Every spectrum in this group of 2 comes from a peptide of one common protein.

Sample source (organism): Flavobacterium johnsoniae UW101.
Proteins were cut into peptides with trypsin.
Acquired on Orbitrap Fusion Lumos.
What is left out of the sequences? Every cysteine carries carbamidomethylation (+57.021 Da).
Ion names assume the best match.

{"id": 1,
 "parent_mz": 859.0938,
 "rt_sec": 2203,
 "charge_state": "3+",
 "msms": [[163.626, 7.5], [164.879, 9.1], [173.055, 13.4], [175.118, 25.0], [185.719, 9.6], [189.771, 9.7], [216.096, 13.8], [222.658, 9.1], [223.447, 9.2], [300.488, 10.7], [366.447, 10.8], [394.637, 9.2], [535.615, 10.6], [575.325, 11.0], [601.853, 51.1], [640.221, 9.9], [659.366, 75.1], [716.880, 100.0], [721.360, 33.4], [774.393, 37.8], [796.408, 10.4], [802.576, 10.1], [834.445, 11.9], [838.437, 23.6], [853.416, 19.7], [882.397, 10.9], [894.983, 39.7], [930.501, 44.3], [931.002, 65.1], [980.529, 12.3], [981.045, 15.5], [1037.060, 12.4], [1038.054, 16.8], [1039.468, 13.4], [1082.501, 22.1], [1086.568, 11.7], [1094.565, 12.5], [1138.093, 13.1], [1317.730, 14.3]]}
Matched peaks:
175.118 → y1 +R
721.360 → y6
834.445 → y7 +I
601.853 → y10(2+) +VIR
1317.730 → y11 +D
659.366 → y11(2+)
716.880 → y12(2+) +N[+0.9840]
774.393 → y13(2+) +D
838.437 → y14(2+) +K
894.983 → y15(2+) +L
930.501 → y16(2+) +A
1037.060 → y18(2+) +NV
1094.565 → y19(2+) +D
1138.093 → y20(2+) +S
173.055 → b2 +GD
882.397 → b9-18
853.416 → prec-17(3+)
216.096 → int QS
931.002 → y16(2+)+i
Sequences that fit:
1) GDQSDNVALKDN[+0.9840]DVIRIPAYSQR (confident, 99%)

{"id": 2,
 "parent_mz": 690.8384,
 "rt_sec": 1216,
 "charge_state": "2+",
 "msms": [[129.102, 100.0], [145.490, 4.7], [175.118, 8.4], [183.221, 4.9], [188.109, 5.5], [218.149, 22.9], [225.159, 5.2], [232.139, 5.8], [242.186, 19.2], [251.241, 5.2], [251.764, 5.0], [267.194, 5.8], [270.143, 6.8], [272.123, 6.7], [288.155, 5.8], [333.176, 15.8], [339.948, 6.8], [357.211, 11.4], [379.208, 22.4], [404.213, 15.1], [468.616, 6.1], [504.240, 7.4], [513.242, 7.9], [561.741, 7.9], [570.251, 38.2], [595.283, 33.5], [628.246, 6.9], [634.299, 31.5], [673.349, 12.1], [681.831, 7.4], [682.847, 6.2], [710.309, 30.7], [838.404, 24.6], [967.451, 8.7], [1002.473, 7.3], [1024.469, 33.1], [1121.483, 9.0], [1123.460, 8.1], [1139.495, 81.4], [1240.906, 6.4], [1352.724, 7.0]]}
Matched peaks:
175.118 → y1 +R
232.139 → y2 +G
379.208 → y3 +F
595.283 → y5 +SE
710.309 → y6 +D
838.404 → y7 +K
967.451 → y8 +E
1024.469 → y9 +G
1139.495 → y10 +N[+0.9840]
570.251 → y10(2+)
634.299 → y11(2+) +K
242.186 → b2 +LK
357.211 → b3 +N[+0.9840]
1002.473 → b9
1121.483 → y10-18
561.741 → y10-17(2+)
225.159 → b2-17
681.831 → prec-18(2+)
Sequences that fit:
1) LKN[+0.9840]GEKDSEFGR (confident, 99%)

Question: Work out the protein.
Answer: Polysaccharide export protein (Fjoh_0353, A5FN31).

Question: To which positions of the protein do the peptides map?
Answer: LKNGEKDSEFGR (102-113), GDQSDNVALKDNDVIRIPAYSQR (297-319).

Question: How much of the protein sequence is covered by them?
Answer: They cover 4% of the protein, 35 of its 830 residues.